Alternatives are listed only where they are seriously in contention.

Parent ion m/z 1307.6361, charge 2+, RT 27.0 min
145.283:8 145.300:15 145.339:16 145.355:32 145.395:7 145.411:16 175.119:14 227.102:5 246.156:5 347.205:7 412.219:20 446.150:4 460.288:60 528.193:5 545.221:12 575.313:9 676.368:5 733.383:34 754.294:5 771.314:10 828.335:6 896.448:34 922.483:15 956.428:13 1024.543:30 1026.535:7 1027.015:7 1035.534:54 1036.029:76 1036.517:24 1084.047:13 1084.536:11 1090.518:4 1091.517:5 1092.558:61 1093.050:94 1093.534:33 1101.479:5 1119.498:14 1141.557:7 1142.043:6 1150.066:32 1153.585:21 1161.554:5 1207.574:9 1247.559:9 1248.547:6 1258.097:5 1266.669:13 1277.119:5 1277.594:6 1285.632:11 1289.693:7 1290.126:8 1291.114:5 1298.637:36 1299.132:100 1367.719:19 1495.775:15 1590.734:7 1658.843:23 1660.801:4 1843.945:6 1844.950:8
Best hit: VTDDNPEGKYQTLEKYGTDLTAR
P(correct): 99%
Modified residues: none
Chemical formula: C112H176N30O42
Explained intensity: 72%
Cleavages seen: 21 of 22
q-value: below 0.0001
Protein: Chaperone protein ClpB (clpB, B2UQD4)
Protein's organism: Akkermansia muciniphila
Matched peaks:
- y1, 175.12
- internal PE, 227.10
- y2, 246.16
- y3, 347.21
- internal PEGK, 412.22
- internal TDDN, 446.15
- y4, 460.29
- b5-NH3, 528.19
- b5, 545.22
- y5, 575.31
- y6, 676.37
- y7, 733.38
- b7-NH3, 754.29
- b7, 771.31
- b8, 828.34
- y8, 896.45
- y16++, 922.48
- b9, 956.43
- y9, 1024.54
- y18-H2O++, 1026.54
- y18-NH3++, 1027.02
- y18++, 1035.53
- y18++ 13C, 1036.03
- y19-NH3++, 1084.05
- y19++, 1092.56
- b10-H2O, 1101.48
- b10, 1119.50
- y20-NH3++, 1141.56
- y20++, 1150.07
- y10, 1153.59
- y21++, 1207.57
- b11, 1247.56
- y22++, 1258.10
- y11, 1266.67
- precursor-H2O++, 1298.64
- precursor-NH3++, 1299.13
- y12, 1367.72
- y13, 1495.78
- b14, 1590.73
- y14, 1658.84
- y16, 1843.95
- y16 13C, 1844.95

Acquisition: organism=Akkermansia muciniphila ATCC BAA-835. Experimental condition: strain: MucT (ATCC BAA-835); material: cells; medium: basal medium; treatment: vehicle control; time: 21 h. Protease: trypsin. Fragmentation: HCD; instrument: Orbitrap Exploris 480.